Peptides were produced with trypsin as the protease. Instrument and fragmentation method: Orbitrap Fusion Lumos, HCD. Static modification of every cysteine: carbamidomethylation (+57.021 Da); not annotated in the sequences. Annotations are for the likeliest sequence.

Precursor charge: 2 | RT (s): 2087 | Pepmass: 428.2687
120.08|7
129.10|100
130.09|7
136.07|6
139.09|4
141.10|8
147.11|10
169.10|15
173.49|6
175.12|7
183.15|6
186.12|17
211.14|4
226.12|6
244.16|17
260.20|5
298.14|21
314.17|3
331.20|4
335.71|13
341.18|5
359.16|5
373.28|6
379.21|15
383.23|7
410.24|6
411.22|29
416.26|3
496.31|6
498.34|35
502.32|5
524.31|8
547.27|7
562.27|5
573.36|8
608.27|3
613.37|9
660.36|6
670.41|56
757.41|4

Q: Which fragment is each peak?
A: {"147.11": "y_1 +K", "260.20": "y_2 +L", "373.28": "y_3 +L", "502.32": "y_4 +E", "573.36": "y_5 +A", "670.41": "y_6 +P", "335.71": "y_6++", "186.12": "b_2 +GK", "129.10": "y_1-H2O", "130.09": "y_1-NH3", "169.10": "b_2-NH3", "298.14": "internal PAE", "314.17": "internal AEL", "411.22": "internal PAEL", "524.31": "internal PAELL"}

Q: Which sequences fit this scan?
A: GKPAELLK (confidence 0.99)

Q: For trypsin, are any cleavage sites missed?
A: The peptide contains none.

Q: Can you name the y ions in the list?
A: y1, y2, y3, y4, y5 and y6.